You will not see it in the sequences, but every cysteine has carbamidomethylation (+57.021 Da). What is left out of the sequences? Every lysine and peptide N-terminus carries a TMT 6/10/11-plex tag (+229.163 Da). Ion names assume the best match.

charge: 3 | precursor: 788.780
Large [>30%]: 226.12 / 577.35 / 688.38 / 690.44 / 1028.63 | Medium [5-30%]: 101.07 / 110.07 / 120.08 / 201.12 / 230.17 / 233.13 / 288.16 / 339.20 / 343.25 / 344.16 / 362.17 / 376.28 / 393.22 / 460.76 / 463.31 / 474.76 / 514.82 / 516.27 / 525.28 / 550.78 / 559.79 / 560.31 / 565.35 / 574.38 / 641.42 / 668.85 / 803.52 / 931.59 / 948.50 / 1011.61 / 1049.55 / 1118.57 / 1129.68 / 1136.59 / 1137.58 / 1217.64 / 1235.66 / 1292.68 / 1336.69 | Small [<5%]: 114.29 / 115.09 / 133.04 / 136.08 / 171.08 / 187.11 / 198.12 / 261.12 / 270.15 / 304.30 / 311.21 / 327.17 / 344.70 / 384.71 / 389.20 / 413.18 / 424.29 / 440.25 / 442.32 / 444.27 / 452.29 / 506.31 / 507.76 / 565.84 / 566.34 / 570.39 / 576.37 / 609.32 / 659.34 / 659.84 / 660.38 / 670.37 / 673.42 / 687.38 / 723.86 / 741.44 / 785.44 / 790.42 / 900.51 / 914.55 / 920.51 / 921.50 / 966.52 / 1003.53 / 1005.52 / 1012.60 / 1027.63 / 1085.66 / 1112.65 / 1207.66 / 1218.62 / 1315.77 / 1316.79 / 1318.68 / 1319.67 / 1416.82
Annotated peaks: imm(Q) at 101.07, imm(Y) at 136.08, internal SV at 187.11, internal PQ-CO at 198.12, internal VT at 201.12, internal PQ at 226.12, tag ion at 230.17, internal PY-CO at 233.13, internal PY at 261.12, internal TSV-H2O at 270.15, internal TSV at 288.16, internal TPQ at 327.17, internal PQI at 339.20, b1 at 343.25, internal PYT-H2O at 344.16, internal PYT at 362.17, y1 at 376.28, internal TSVT at 389.20, internal TPQI at 440.25, internal PQII at 452.29, y2 at 463.31, y7-NH3++ at 506.31, y7++ at 514.82, y8++ at 565.35, y3 at 577.35, b5-H2O at 670.37, y4-NH3 at 673.42, b5 at 688.38, y4 at 690.44, b6 at 785.44, y5 at 803.52, y6-NH3 at 914.55, a7 at 920.51, y6 at 931.59, b7 at 948.50, y7-NH3 at 1011.61, y7 at 1028.63, b8 at 1049.55, y8-NH3 at 1112.65, b9-H2O at 1118.57, y8 at 1129.68, b9 at 1136.59, a10 at 1207.66, b10-H2O at 1217.64, b10-NH3 at 1218.62, b10 at 1235.66, y10 at 1315.77, b11-H2O at 1318.68, b11-NH3 at 1319.67, b11 at 1336.69, y11 at 1416.82
Hits:
1) LSGSNPYTSVTPQIINSK, confident
Modifications: only the fixed ones
Chemical formula: C99[13C]8H176N24[15N]2O33
Calculated mass: 2363.3102 Da
Cleavages seen: 14 of 17
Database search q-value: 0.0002

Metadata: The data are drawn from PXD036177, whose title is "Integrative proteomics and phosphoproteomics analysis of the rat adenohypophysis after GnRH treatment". Species sampled: Rattus norvegicus. Sample details: material: adenohypophysis; multiplexed conditions: negative control and GnRH (gonadorelin) treated. Proteins were proteolysed with trypsin. The instrument was Q Exactive HF, and the fragmentation method was HCD.